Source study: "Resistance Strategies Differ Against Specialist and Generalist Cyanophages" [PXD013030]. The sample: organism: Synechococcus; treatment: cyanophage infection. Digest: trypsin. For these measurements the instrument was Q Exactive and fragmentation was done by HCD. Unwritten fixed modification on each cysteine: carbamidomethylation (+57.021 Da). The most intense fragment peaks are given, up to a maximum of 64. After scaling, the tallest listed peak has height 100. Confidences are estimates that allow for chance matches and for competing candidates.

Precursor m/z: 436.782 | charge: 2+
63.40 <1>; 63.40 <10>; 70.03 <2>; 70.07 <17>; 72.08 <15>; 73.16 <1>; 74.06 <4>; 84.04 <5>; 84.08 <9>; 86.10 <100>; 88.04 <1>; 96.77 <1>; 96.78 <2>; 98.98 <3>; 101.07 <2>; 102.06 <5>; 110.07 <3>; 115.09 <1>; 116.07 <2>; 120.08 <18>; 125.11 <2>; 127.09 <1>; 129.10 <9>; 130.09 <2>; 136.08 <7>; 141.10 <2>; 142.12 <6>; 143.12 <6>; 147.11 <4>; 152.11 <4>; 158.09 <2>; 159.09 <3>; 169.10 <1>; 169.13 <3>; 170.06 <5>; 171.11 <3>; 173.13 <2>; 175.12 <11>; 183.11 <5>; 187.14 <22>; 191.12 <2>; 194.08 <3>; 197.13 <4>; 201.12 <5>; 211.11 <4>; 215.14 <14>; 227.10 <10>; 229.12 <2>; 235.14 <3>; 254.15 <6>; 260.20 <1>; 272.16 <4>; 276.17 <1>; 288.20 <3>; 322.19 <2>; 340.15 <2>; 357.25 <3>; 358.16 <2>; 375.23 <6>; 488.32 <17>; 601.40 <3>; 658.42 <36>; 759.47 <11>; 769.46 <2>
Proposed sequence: LTGILSLR [0.99]
Mods: none
Elemental formula: C39H73N11O11
Calculated mass: 871.5491 Da
Order taken from the database: none
Marked peaks: 74.06 [imm T]; 86.10 [imm L/I]; 143.12 [int(GI-28)]; 158.09 [y1-17]; 171.11 [int(GI)]; 173.13 [int(LS-28)]; 175.12 [y1]; 183.11 [int(LS-18)]; 187.14 [a2]; 197.13 [b2-18]; 201.12 [int(LS)]; 215.14 [b2]; 254.15 [b3-18]; 272.16 [b3]; 288.20 [y2]; 375.23 [y3]; 488.32 [y4]; 601.40 [y5]; 658.42 [y6]; 759.47 [y7]